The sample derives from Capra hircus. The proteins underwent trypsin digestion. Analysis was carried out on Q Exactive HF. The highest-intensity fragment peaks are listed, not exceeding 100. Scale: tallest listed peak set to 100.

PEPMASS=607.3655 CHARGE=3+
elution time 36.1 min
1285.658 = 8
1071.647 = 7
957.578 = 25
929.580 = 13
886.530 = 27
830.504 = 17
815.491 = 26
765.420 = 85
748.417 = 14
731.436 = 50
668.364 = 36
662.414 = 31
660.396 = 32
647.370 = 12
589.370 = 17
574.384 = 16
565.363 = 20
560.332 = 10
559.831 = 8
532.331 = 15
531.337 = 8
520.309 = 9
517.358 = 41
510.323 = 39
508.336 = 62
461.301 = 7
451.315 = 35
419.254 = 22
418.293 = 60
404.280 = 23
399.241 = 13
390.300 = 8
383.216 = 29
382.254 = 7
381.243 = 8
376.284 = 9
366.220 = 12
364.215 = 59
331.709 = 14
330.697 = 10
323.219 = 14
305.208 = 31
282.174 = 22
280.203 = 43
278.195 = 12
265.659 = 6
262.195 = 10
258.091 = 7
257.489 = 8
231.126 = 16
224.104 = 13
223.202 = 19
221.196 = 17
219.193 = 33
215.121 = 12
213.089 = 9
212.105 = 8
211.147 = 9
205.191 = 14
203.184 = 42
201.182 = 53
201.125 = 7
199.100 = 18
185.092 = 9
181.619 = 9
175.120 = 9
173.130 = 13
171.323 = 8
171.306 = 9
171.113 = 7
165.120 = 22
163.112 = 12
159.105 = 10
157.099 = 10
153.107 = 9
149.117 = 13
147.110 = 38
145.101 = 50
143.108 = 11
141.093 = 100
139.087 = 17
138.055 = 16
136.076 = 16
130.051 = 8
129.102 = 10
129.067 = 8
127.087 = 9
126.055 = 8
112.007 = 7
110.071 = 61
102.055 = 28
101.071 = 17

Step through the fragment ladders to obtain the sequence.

At charge 3+, a precursor m/z of 607.3655 gives a neutral mass of 1819.075 Da.

Beginning at water plus a proton (19.018), read the y ions from the C-terminus:
y1 451.315: +432.297 = K(+304.21)
y2 508.336: +57.021 = G
y3 565.363: +57.027 = G
y4 662.414: +97.051 = P
From the final y ion to the full peptide (MH+): 1157.67 = an unread stretch

The b ions, taken from the N-terminus, build up from a proton (1.007):
b1 419.254: +418.247 = N with the terminal +304.21
b2 532.331: +113.077 = L/I
b3 660.396: +128.065 = Q
b4 731.436: +71.040 = A
b5 830.504: +99.068 = V
b6 929.580: +99.076 = V

From b 929.580, y 662.414 and the neutral mass: 229.10 = a mass that would fit Q + T

From these steps alone: [+304.2054]-NLQAVV[gap 229.10]PGGK[+304.2054]. I and L are not distinguished.

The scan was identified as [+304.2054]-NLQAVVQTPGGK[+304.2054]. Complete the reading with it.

The gap of 229.10 is QT, calculated 229.106.
Total: 1819.078 Da calculated, 1819.075 Da from the precursor.

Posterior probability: 99%
Fragment ions: Q immonium 101.07; y4^2 331.71; b1 419.25; y1 451.32; y2 508.34; b2 532.33; y3 565.36; b3 660.40; y4 662.41; b4 731.44; b5 830.50; b6 929.58; y8-18 1071.65